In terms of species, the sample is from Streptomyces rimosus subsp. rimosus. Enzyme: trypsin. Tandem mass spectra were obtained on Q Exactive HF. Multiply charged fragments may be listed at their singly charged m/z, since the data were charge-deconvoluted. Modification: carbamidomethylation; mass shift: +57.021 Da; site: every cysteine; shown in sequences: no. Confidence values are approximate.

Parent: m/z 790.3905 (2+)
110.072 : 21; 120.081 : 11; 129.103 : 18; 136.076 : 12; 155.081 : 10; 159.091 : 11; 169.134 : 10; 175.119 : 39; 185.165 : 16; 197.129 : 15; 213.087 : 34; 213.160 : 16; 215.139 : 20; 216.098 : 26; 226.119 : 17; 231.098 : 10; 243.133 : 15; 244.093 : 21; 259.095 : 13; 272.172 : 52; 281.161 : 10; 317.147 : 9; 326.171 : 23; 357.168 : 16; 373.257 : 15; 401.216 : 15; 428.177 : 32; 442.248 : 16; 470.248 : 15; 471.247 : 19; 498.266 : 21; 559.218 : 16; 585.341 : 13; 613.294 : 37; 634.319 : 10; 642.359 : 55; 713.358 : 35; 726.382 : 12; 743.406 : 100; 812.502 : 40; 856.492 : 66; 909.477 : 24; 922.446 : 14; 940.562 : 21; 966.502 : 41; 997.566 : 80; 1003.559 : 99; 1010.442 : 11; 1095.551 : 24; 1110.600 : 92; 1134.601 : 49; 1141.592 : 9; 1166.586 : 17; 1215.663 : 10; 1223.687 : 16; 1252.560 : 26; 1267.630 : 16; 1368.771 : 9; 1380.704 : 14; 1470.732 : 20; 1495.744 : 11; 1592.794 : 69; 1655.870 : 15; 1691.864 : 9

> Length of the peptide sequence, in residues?
14 residues long.

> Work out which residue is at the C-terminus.
Arginine [R].

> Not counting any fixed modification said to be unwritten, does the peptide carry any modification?
No modification to report.

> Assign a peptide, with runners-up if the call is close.
ETSQMFITGPDVVR
How sure: firm, 99%

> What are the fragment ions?
120.081 -> F immonium | 175.119 -> y1 | 213.087 -> b2-18 | 231.098 -> b2 | 317.147 -> int TSQ | 373.257 -> y3 | 428.177 -> b4-18 | 559.218 -> b5-18 | 585.341 -> y5 | 642.359 -> y6 | 726.382 -> y7-17 | 743.406 -> y7 | 856.492 -> y8 | 1003.559 -> y9 | 1134.601 -> y10

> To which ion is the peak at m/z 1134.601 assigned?
The peak at m/z 1134.601 is y10: the last 10 residues (MFITGPDVVR), charge 1+.